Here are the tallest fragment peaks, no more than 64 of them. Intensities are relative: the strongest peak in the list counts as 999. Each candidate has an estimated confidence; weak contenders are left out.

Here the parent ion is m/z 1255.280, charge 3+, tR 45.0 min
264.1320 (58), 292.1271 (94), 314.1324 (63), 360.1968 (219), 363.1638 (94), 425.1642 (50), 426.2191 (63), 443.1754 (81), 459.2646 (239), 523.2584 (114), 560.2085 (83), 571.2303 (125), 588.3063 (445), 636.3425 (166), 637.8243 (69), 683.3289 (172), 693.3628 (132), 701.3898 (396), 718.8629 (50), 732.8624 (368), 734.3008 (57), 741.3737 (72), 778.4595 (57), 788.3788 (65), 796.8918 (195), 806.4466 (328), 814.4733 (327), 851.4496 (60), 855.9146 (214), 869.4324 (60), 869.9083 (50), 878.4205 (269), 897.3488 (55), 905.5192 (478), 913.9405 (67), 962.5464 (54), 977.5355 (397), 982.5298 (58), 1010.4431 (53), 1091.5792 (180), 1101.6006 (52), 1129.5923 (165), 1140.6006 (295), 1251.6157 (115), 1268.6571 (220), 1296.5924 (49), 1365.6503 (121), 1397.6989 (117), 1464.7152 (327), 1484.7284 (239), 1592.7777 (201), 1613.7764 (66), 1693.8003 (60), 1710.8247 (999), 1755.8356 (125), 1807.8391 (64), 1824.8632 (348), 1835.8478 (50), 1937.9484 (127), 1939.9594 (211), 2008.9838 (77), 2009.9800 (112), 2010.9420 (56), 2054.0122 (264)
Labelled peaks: {"y3": 360.1968, "y4": 459.2646, "y5": 588.3063, "y6": 701.3898, "y7": 814.4733, "y8": 977.5355, "y9": 1140.6006, "y10": 1268.6571, "y11": 1397.6989, "y12": 1484.7284, "y13": 1613.7764, "y14": 1710.8247, "y14++": 855.9146, "y15": 1824.8632, "y16": 1937.9484, "y17": 2008.9838, "b4": 523.2584, "b5": 636.3425, "b6": 693.3628, "b7": 806.4466, "b8": 905.5192, "b10": 1091.5792, "b11": 1251.6157, "b12": 1365.6503, "b12++": 683.3289, "b13": 1464.7152, "b13++": 732.8624, "b14": 1592.7777, "b14++": 796.8918, "b15": 1755.8356, "b15++": 878.4205, "b16++": 913.9405, "b17": 1939.9594, "b18": 2054.0122, "y14-NH3": 1693.8003, "y15-NH3": 1807.8391, "b14-NH3++": 788.3788, "b15-NH3++": 869.9083, "int(QY-CO)": 264.1320, "int(QY)": 292.1271, "int(PES)": 314.1324, "int(QYA)": 363.1638, "int(PESE)": 443.1754, "int(PESEQ)": 571.2303, "y17 iso1": 2009.9800}
Candidates, best first:
  VTQH(+57.02)LGIVGEC(+57.02)NVQYALNPESEQYYIIEVNAR (confidence 0.60)
  (+57.02)-VTQHLGIVGEC(+57.02)NVQYALNPESEQYYIIEVNAR (confidence 0.05)

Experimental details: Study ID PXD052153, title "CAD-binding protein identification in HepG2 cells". organism=Homo sapiens. Experimental condition: strain: HepG2; material: cell lysate; genotype: stable expression of FLAG-tagged CAD; treatment: pull-down with bait FLAG-CAD; extract: anti-FLAG M2 affinity purification, on-bead tryptic digest. Protein cleavage by trypsin. Measured on Q Exactive (HCD).